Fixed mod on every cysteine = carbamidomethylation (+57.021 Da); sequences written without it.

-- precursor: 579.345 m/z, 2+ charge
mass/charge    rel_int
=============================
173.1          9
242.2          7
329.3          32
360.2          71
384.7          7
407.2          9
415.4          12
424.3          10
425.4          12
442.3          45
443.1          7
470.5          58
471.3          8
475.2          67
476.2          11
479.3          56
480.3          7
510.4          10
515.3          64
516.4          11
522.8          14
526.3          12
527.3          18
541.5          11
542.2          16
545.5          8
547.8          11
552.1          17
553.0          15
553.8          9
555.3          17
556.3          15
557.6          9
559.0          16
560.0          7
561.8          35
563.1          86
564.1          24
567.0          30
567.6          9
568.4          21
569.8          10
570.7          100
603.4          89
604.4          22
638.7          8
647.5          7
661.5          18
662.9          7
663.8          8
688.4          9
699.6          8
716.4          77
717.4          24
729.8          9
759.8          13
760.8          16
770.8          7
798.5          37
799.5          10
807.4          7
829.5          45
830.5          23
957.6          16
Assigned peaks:
360.2 y4
475.2 y5
603.4 y6
716.4 y7
829.5 y8
415.4 y8++
957.6 y9
479.3 y9++
329.3 b3
442.3 b4
555.3 b5
798.5 b7
424.3 b4-H2O
425.4 b4-NH3
173.1 a2
570.7 precursor-H2O++
443.1 b4 13C
476.2 y5 13C
604.4 y6 13C
717.4 y7 13C
799.5 b7 13C
830.5 y8 13C
Top candidate: SLQLIKDGGAR [99%]
Mods: none
Chemical formula: C49H88N16O16
Calculated monoisotopic mass: 1156.6564 Da
Bonds covered: 6 of 10

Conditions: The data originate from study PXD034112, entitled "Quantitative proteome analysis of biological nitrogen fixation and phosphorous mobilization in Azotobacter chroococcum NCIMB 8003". The sample: organism: Azotobacter chroococcum; strain: NCIMB 8003; material: cells. Proteins were subjected to digestion with trypsin. These are CID spectra acquired on Orbitrap Fusion. Fragment m/z values are accurate only to about 0.5.